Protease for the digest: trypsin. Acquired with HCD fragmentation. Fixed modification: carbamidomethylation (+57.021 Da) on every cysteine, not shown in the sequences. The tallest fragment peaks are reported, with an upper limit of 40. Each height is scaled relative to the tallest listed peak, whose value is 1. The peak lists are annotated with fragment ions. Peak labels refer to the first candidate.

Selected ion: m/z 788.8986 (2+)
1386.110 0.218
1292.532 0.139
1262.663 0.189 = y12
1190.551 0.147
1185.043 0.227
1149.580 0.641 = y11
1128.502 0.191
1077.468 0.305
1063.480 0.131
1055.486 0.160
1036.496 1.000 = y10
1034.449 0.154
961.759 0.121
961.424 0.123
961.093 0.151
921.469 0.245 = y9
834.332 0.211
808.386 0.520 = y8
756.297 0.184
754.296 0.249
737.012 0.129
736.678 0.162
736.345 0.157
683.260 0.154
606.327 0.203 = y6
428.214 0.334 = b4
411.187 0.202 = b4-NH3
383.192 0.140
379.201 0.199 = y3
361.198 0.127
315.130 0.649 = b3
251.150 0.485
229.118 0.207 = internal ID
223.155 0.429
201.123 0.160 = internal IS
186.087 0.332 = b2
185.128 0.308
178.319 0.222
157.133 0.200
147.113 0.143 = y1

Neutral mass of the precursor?
It comes to 1575.783 Da, via (m/z − 1.00728) × 2.

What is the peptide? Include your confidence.
ANELIDISDGAVTMK
Chance of being right: 99%